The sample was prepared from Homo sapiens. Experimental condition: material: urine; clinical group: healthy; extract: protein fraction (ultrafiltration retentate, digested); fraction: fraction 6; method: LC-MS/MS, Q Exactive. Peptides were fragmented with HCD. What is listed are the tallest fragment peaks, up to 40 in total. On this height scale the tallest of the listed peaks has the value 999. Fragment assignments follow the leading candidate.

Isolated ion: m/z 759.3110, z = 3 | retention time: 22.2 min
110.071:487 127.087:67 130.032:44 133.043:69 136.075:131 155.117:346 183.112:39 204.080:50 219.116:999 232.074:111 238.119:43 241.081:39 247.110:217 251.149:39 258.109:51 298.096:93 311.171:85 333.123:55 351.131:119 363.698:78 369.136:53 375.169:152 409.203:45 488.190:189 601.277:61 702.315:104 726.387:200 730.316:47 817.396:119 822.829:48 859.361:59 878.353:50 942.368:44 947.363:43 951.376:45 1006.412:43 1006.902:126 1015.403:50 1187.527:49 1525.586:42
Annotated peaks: 351.131: y(3), 488.190: y(4), 601.277: y(5), 730.316: y(6), 859.361: y(7), 1187.527: y(10), 822.829: y(13)^2, 951.376: y(15)^2, 1015.403: y(16)^2, 247.110: b(2), 375.169: b(3), 333.123: y(3)-H2O, 878.353: y(14)-NH3^2, 942.368: y(15)-H2O^2, 1006.412: y(16)-H2O^2, 1006.902: y(16)-NH3^2, 183.112: b(2)-CH4SO, 311.171: b(3)-CH4SO, 219.116: a(2), 204.080: internal C[Carbamidomethyl]A-CO, 232.074: internal C[Carbamidomethyl]A, 251.149: internal LH, 258.109: internal QE, 298.096: internal C[Carbamidomethyl]H, 110.071: H immonium, 133.043: C(cam) immonium
Proposed peptide: M[Oxidation]VQEQC[Carbamidomethyl]C[Carbamidomethyl]HSQLEELHC[Carbamidomethyl]AT (0.99)
Modified residues: oxidation on M1, carbamidomethylation on C6, carbamidomethylation on C7 and carbamidomethylation on C16
Explained intensity: 71%
Bond coverage: 9 of 17
From protein: Fibulin-1 (FBLN1, P23142)
Residues: 63-80
Residues whose order the peaks leave open: M1-V2, E4-Q5, C6-H8, S9-L11, C16-T18